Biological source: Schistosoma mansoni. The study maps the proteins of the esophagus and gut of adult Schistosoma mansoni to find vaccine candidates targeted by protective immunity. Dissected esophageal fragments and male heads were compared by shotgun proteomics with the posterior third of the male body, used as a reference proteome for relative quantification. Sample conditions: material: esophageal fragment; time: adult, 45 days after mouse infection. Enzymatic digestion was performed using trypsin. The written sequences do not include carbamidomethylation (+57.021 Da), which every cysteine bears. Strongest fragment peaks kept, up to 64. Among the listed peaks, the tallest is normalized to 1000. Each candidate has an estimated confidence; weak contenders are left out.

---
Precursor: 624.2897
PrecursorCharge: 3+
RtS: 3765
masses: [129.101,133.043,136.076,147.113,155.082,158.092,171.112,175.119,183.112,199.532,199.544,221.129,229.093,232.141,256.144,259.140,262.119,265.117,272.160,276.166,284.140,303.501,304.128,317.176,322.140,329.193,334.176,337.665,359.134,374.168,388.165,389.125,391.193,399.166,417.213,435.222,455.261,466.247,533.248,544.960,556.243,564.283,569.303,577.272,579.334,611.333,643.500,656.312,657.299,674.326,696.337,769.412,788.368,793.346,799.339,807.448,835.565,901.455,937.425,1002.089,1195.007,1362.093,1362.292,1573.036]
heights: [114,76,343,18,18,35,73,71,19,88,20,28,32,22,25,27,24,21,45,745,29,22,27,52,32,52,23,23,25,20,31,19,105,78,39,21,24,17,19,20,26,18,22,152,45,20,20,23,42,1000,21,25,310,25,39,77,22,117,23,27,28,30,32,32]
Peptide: LGYTFNNCLNPWDTR (almost certain)
Mods: only the fixed ones | Calculated mass: 1869.8468 Da | Precursor error: +0.2 ppm | Explained intensity: 77% | Bonds covered: 11 of 14 | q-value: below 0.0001 | Observed mass: 1869.847 Da | Residues the ladder does not order: L1-G2, F5-N6, N7-C8
Peak identities: {"175.119": "y1", "276.166": "y2", "391.193": "y3", "577.272": "y4", "674.326": "y5", "337.665": "y5++", "788.368": "y6", "901.455": "y7", "171.112": "b2", "334.176": "b3", "435.222": "b4", "696.337": "b6", "158.092": "y1-NH3", "259.140": "y2-NH3", "374.168": "y3-NH3", "656.312": "y5-H2O", "657.299": "y5-NH3", "417.213": "b4-H2O", "564.283": "b5-H2O", "793.346": "b7-NH3", "229.093": "internal NN", "256.144": "internal PW-CO", "262.119": "internal FN", "265.117": "internal YT", "284.140": "internal PW", "304.128": "internal GYT-H2O", "322.140": "internal GYT", "388.165": "internal NCL", "389.125": "internal NNC", "399.166": "internal PWD", "133.043": "imm. C(cam)", "136.076": "imm. Y"}